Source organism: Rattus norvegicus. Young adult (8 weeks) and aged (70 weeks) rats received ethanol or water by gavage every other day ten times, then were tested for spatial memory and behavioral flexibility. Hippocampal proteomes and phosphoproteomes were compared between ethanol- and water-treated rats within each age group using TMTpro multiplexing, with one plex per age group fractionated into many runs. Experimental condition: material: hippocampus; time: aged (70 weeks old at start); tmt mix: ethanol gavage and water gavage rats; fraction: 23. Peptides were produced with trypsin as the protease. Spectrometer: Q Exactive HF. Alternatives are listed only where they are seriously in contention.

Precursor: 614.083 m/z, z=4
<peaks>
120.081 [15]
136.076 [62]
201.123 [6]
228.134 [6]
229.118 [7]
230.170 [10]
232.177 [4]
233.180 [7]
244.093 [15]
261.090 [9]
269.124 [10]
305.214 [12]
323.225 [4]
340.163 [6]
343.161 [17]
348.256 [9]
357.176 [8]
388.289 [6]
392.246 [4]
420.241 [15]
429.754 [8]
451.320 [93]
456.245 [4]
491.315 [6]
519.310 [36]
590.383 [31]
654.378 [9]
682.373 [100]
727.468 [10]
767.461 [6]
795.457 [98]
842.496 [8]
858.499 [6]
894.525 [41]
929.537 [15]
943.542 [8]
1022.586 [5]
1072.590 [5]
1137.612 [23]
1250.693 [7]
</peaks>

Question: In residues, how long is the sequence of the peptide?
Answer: The peptide is 15 residues long.

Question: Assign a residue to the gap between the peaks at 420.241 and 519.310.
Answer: The gap equals 99.069 and corresponds to valine (V), which has a residue mass of 99.068.

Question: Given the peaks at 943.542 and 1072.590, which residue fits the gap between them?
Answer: They sit 129.048 apart, and that matches glutamate (E) (residue mass 129.043).

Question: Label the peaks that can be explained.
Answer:
y1	451.320
y3	727.468
y4	842.496
y5	943.542
y6	1072.590
b1	420.241
b2	519.310
b3	682.373
b4	795.457
b5	894.525
b6	1022.586
b7	1137.612
b8	1250.693
a1	392.246
a2	491.315
a3	654.378
a4	767.461
int DL-CO	201.123
int VQ	228.134
int DL	229.118
int QD	244.093
int ME	261.090
int VQD	343.161
int QDL	357.176
int IVQD	456.245
imm. Y	136.076
whole tag	305.214

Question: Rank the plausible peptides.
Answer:
* [TMTpro]-DVYIVQDLMETDLYK[TMTpro] - 0.99

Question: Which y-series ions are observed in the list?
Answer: y1, y3, y4, y5 and y6.

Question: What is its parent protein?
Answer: Mitogen-activated protein kinase 1 (Mapk1, P63086), residues 98 to 112 (other genes whose proteins hold it: 1).